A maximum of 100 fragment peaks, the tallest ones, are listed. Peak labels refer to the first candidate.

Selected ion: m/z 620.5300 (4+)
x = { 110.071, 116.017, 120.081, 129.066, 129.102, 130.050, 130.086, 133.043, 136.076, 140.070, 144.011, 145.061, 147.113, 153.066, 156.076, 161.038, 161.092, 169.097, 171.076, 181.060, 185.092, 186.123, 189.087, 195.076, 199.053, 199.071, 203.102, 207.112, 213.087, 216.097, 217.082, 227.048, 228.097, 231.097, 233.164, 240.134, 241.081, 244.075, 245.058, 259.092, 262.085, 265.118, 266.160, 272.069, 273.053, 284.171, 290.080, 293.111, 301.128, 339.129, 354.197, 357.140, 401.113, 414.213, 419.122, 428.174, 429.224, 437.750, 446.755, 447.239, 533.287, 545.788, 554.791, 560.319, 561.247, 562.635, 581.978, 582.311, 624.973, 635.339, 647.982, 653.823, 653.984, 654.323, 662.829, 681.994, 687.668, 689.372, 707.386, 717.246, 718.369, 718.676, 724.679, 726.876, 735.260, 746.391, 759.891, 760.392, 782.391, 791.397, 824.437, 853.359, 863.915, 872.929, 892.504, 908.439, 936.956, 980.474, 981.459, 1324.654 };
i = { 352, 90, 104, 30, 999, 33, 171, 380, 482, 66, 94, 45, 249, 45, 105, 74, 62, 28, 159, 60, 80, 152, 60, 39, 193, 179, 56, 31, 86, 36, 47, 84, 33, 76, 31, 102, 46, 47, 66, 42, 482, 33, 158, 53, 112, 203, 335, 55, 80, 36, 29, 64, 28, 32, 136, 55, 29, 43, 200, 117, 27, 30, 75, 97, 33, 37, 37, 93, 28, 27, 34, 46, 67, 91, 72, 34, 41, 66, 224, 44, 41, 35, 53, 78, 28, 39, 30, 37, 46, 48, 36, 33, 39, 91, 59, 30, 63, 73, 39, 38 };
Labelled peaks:
110.071: imm(H)
120.081: imm(F)
129.066: GA internal
129.102: y(1)-H2O
130.086: y(1)-NH3
133.043: a(1)
136.076: imm(Y)
145.061: SG internal
147.113: y(1)
161.092: TS-CO internal
171.076: TS-H2O internal
186.123: GK internal
189.087: TS internal
199.071: TD-H2O internal
203.102: ET-CO internal
213.087: ET-H2O internal
216.097: SGA internal
217.082: TD internal
231.097: ET internal
241.081: EE-H2O internal
259.092: EE internal
262.085: a(2)
265.118: YE-CO internal
266.160: y(2)-H2O
272.069: b(2)-H2O
284.171: y(2)
290.080: b(2)
293.111: YE internal
301.128: YH internal
354.197: y(5)++
401.113: b(3)-H2O
414.213: LYH internal
419.122: b(3)
429.224: y(3)-H2O
446.755: y(7)++
447.239: y(3)
545.788: y(9)-H2O++
554.791: y(9)++
560.319: y(4)
624.973: y(16)+++
653.823: y(11)-H2O++
653.984: y(17)+++
654.323: y(17)+++ iso1
662.829: y(11)++
687.668: y(18)+++
707.386: y(5)
717.246: b(7)-H2O
718.369: y(12)-NH3++
726.876: y(12)++
735.260: b(7)
782.391: y(13)-H2O++
791.397: y(13)++
863.915: y(14)-H2O++
872.929: y(14)++
892.504: y(7)
908.439: y(15)++
936.956: y(16)++
980.474: y(17)++
1324.654: y(11)
Best match: C(cam)EETSGAYEKTDTDGKFLYHK [very strong]
PTMs: carbamidomethylation on C1
Monoisotopic mass: 2478.1009 Da
Explained intensity: 76%
Bond coverage: 16 of 20
From protein: Protein AMBP (AMBP, P02760)
Residues: 91-111
Protein's organism: Homo sapiens
Measured neutral mass: 2478.091 Da
Residues whose order the peaks leave open: C1-E2, T11-D12, T13-D14, G15-K16

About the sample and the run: Source species: Homo sapiens. Sample details: material: urine; clinical group: healthy; extract: protein fraction (ultrafiltration retentate, digested); fraction: fraction 7-9; method: LC-MS/MS, Q Exactive. The peptide ions were fragmented by HCD.